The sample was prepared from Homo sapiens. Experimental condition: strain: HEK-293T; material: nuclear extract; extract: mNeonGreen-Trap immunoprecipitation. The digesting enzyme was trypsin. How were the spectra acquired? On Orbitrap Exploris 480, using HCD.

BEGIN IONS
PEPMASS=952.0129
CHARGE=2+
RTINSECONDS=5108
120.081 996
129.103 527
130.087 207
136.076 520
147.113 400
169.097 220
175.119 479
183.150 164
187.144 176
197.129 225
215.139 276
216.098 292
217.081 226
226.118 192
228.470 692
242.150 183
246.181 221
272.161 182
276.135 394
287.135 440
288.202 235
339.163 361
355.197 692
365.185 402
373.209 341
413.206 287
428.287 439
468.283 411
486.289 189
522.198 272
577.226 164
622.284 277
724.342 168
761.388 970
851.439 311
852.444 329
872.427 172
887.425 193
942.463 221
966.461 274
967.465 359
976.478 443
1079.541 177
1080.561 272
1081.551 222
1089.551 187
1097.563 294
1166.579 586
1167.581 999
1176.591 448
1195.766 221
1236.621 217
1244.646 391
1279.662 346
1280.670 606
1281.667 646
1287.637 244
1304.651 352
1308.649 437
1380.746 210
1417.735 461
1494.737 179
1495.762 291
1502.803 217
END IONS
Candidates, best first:
1) SALTILQSLSQPEAVSMK - firm
Modified residues: none
Formula: C82H143N21O28S
Precursor mass error: -1.0 ppm
Backbone bonds with an ion: 10 of 17
From protein: DNA helicase MCM9 (MCM9, Q9NXL9)
Residues: 76-93
Organism: Homo sapiens
Precursor neutral mass: 1902.011 Da
Assignments: 761.388 y7; 355.197 b4-H2O; 129.103 y1-H2O; 1417.735 y13; 1176.591 y11; 976.478 y9; 468.283 b5-H2O; 365.185 y3; 147.113 y1; 1304.651 y12; 373.209 b4; 1287.637 y12-NH3; 130.087 y1-NH3; 486.289 b5; 1089.551 y10; 272.161 b3; 872.427 y8-NH3